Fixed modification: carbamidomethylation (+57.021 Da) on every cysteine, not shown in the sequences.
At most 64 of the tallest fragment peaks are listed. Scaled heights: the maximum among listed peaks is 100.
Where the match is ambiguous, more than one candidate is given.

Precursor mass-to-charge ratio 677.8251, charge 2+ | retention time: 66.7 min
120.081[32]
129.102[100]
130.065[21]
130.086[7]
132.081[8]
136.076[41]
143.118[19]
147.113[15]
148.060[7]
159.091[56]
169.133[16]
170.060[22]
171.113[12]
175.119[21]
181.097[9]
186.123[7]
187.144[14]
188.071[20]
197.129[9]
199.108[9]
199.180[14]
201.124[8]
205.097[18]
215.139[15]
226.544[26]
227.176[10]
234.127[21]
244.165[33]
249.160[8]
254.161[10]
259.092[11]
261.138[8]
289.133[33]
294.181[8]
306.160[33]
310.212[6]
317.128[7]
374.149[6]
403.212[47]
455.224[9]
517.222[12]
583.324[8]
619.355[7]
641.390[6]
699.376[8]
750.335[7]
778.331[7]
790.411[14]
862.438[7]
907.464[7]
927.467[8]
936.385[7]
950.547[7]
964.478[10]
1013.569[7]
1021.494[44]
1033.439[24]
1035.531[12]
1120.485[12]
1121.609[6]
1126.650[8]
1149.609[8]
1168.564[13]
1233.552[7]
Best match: WFGGGSYDQLPK - almost certain
Calculated monoisotopic mass: 1353.6354 Da; Share of listed intensity explained: 38%; Backbone bonds with an ion: 6 of 11; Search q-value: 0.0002; Protein match: DUF4940 domain-containing protein (Ferpe_1365, H9UD48); Location: 168-179; Taxon: Fervidobacterium pennivorans; Stretches of unproven order: G5-L10
Ions assigned:
120.081[32] = Imm-F
129.102[100] = y1-H2O
130.065[21] = none
130.086[7] = y1-NH3
132.081[8] = none
136.076[41] = Imm-Y
143.118[19] = none
147.113[15] = y1
148.060[7] = none
159.091[56] = Imm-W
169.133[16] = none
170.060[22] = none
171.113[12] = none
175.119[21] = none
181.097[9] = none
186.123[7] = none
187.144[14] = none
188.071[20] = none
197.129[9] = none
199.108[9] = none
199.180[14] = none
201.124[8] = none
205.097[18] = none
215.139[15] = none
226.544[26] = none
227.176[10] = none
234.127[21] = none
244.165[33] = y2
249.160[8] = none
254.161[10] = none
259.092[11] = none
261.138[8] = none
289.133[33] = none
294.181[8] = none
306.160[33] = a2
310.212[6] = none
317.128[7] = none
374.149[6] = none
403.212[47] = none
455.224[9] = none
517.222[12] = none
583.324[8] = none
619.355[7] = none
641.390[6] = none
699.376[8] = none
750.335[7] = none
778.331[7] = none
790.411[14] = none
862.438[7] = none
907.464[7] = y8
927.467[8] = none
936.385[7] = none
950.547[7] = none
964.478[10] = y9
1013.569[7] = none
1021.494[44] = y10
1033.439[24] = none
1035.531[12] = none
1120.485[12] = none
1121.609[6] = none
1126.650[8] = none
1149.609[8] = none
1168.564[13] = y11
1233.552[7] = none

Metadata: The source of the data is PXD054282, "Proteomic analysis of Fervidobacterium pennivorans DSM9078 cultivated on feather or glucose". The sample was prepared from Fervidobacterium pennivorans DSM 9078. Protein cleavage by trypsin. Spectra were acquired on Orbitrap Exploris 480.